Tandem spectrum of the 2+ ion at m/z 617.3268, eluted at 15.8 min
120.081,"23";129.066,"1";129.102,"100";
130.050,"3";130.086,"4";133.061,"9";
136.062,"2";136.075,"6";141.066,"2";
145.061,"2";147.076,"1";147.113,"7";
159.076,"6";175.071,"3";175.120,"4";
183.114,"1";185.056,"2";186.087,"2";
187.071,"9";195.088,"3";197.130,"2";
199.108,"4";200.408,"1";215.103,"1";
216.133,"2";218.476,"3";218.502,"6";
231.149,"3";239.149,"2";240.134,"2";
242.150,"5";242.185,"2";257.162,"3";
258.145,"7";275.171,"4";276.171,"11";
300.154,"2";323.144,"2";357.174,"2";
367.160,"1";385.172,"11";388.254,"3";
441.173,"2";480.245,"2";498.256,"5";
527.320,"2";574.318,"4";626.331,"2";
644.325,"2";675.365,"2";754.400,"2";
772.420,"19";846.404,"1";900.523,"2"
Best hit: GEFKPTGELQK
Reliability: 0.99
Modifications: none
Chemical formula: C55H88N14O18
Theoretical neutral mass: 1232.6401 Da
Neutral mass: 1232.639 Da
Specificity: one end was not made by the enzyme
Peaks accounted for:
120.081,"23" F immonium;129.066,"1" unassigned;129.102,"100" y1-H2O;
130.050,"3" unassigned;130.086,"4" y1-NH3;133.061,"9" unassigned;
136.062,"2" unassigned;136.075,"6" unassigned;141.066,"2" unassigned;
145.061,"2" unassigned;147.076,"1" unassigned;147.113,"7" y1;
159.076,"6" a2;175.071,"3" unassigned;175.120,"4" unassigned;
183.114,"1" unassigned;185.056,"2" unassigned;186.087,"2" unassigned;
187.071,"9" b2;195.088,"3" unassigned;197.130,"2" unassigned;
199.108,"4" unassigned;200.408,"1" unassigned;215.103,"1" unassigned;
216.133,"2" unassigned;218.476,"3" unassigned;218.502,"6" unassigned;
231.149,"3" unassigned;239.149,"2" unassigned;240.134,"2" unassigned;
242.150,"5" unassigned;242.185,"2" unassigned;257.162,"3" y2-H2O;
258.145,"7" y2-NH3;275.171,"4" y2;276.171,"11" unassigned;
300.154,"2" int GEL;323.144,"2" unassigned;357.174,"2" unassigned;
367.160,"1" unassigned;385.172,"11" int PTGE;388.254,"3" y3;
441.173,"2" unassigned;480.245,"2" b9++;498.256,"5" int PTGEL;
527.320,"2" unassigned;574.318,"4" y5;626.331,"2" unassigned;
644.325,"2" unassigned;675.365,"2" y6;754.400,"2" y7-H2O;
772.420,"19" y7;846.404,"1" b8;900.523,"2" y8

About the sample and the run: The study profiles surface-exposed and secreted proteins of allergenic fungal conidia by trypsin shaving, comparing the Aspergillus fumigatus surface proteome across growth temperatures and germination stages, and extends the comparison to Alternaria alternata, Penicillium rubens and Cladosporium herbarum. Live conidia washed in ammonium bicarbonate, shaved with trypsin for 5 min, filtered and dried; secreted proteins purified by C4 SPE and digested. Nano-RSLC C18 reversed-phase, Q Exactive Plus/HF, positive mode, Top10 DDA with HCD. The sample: organism: Alternaria alternata; material: resting conidia. Protease: trypsin.